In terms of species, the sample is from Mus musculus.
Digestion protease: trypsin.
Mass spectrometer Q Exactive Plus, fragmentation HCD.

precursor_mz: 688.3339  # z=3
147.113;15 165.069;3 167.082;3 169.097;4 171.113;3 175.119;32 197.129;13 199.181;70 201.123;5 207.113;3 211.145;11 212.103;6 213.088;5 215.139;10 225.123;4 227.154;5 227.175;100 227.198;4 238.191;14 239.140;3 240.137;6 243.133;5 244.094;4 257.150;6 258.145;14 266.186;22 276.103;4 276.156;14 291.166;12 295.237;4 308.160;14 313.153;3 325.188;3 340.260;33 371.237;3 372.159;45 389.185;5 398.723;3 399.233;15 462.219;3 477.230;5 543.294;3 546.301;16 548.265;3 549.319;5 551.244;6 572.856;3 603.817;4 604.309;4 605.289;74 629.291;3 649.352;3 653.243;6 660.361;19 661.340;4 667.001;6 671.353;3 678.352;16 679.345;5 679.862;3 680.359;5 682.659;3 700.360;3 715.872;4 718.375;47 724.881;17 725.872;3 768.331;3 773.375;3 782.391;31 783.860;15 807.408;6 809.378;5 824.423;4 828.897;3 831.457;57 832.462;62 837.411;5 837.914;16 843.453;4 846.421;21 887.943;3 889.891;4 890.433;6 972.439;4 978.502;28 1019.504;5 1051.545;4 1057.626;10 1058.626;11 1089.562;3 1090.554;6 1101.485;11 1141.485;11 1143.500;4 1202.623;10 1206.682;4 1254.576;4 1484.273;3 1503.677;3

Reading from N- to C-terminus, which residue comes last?
Arginine, R.

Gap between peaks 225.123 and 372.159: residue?
The two peaks differ by 147.036; this matches methionine (M) with oxidation, residue mass 147.035.

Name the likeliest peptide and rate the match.
1) [Gln->pyro-Glu]-QLM[Oxidation]QDELDRKEEQVFR: confident, 99%

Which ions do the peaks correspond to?
* 175.119 = y1+
* 197.129 = a2+
* 207.113 = b2-H2O+
* 225.123 = b2+
* 308.160 = b3-CH4SO+
* 372.159 = b3+
* 389.185 = internal LM[Oxidation]Q
* 546.301 = y8++
* 549.319 = y4+
* 551.244 = b5-CH4SO+
* 603.817 = y9++
* 660.361 = y10++
* 661.340 = y5-NH3+
* 667.001 = prec-CH4SO+++
* 678.352 = y5+
* 682.659 = prec-NH3+++
* 715.872 = y11-H2O++
* 724.881 = y11++
* 773.375 = y12-H2O++
* 782.391 = y12++
* 807.408 = y6+
* 837.411 = y13-H2O++
* 837.914 = y13-NH3++
* 846.421 = y13++

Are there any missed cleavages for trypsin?
2 left uncut: after R9 and K10.

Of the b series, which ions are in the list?
b2 and b3.

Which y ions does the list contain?
y1, y4, y5, y6, y8, y9, y10, y11, y12 and y13.